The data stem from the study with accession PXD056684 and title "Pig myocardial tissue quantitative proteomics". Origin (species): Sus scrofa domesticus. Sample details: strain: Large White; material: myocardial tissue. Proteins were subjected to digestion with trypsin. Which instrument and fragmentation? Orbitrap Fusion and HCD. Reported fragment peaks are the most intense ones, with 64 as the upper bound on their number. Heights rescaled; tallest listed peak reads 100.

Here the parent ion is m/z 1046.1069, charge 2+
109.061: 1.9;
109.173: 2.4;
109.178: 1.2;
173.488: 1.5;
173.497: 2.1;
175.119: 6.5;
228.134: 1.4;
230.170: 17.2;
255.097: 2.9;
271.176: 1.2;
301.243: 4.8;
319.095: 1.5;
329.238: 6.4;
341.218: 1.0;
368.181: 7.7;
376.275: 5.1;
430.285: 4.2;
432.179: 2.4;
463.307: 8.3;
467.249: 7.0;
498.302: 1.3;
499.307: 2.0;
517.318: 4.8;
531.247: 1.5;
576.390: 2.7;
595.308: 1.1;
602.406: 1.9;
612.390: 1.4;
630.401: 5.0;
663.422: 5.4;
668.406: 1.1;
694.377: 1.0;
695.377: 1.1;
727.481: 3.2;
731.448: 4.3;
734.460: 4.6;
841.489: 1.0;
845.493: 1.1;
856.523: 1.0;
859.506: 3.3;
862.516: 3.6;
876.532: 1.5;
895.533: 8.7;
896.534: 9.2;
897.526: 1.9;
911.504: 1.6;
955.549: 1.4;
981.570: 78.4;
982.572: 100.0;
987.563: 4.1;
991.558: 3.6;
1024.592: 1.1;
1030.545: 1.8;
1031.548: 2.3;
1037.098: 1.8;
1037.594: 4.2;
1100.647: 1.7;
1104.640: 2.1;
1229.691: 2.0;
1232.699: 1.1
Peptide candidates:
#1 (+229.16)-VTSLTQQLEQASISK(+229.16) (0.99)
Modified residues: a TMT 6/10/11-plex tag on the N-terminus and a TMT 6/10/11-plex tag on K15
Chemical formula: C85[13C]8H161N21[15N]2O30
Calculated mass: 2090.1989 Da
Mass error: +0.2 ppm
Share of listed intensity explained: 29%
Bonds covered: 14 of 14
Observed mass: 2090.199 Da
Stretches of unproven order: none
Peak assignments: 230.170 [cleaved tag], 301.243 [a1], 329.238 [b1], 376.275 [y1], 430.285 [b2], 463.307 [y2], 499.307 [b3-18], 517.318 [b3], 576.390 [y3], 602.406 [a4], 612.390 [b4-18], 630.401 [b4], 663.422 [y4], 731.448 [b5], 734.460 [y5], 841.489 [b6-18], 845.493 [y6-17], 859.506 [b6], 862.516 [y6], 987.563 [b7], 991.558 [y7], 1037.098 [precursor-18^2+], 1037.594 [precursor-17^2+], 1100.647 [b8], 1104.640 [y8], 1229.691 [b9], 1232.699 [y9]